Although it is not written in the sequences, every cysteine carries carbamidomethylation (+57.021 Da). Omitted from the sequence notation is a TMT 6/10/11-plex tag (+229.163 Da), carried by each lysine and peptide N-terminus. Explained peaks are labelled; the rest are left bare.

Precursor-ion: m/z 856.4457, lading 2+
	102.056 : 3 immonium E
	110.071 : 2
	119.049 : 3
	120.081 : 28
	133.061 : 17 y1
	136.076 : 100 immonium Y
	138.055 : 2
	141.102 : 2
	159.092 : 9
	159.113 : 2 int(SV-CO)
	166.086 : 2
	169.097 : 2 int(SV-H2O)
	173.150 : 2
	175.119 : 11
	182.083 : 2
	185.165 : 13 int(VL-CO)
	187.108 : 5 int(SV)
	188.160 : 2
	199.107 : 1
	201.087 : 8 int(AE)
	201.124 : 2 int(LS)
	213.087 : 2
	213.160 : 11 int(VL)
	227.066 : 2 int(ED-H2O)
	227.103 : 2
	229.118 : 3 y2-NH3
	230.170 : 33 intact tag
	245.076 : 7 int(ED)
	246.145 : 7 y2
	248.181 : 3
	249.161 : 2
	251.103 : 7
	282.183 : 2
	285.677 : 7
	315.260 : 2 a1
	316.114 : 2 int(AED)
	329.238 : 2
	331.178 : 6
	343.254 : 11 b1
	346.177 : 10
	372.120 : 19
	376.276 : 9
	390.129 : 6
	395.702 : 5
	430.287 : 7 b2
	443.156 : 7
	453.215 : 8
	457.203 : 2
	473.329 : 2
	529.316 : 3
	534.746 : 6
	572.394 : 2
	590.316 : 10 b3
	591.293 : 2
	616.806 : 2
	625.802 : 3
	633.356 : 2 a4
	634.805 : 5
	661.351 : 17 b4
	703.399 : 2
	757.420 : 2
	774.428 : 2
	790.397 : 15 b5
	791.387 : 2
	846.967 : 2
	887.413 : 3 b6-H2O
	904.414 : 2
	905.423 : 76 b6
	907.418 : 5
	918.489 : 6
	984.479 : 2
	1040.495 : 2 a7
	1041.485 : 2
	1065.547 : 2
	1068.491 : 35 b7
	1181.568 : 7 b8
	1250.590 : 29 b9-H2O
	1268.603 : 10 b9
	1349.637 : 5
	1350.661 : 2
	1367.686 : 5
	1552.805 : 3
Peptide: LSCAEDYLSVVLN, probability 99%
Molecular formula: C72[13C]4H123N16[15N]O25S
Theoretical neutral mass: 1710.8701 Da
Precursor mass error: +3.9 ppm
Share of listed intensity explained: 65%
From protein: Albumin (ALB, P49064)
Position in protein: 470-482
Specificity: one end was not made by the enzyme
Order not fixed by the main ion series: none

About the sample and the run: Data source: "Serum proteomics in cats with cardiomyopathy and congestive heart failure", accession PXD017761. The sample was sourced from Felis catus. Enzyme used for proteolysis: trypsin. Source instrument: Q Exactive.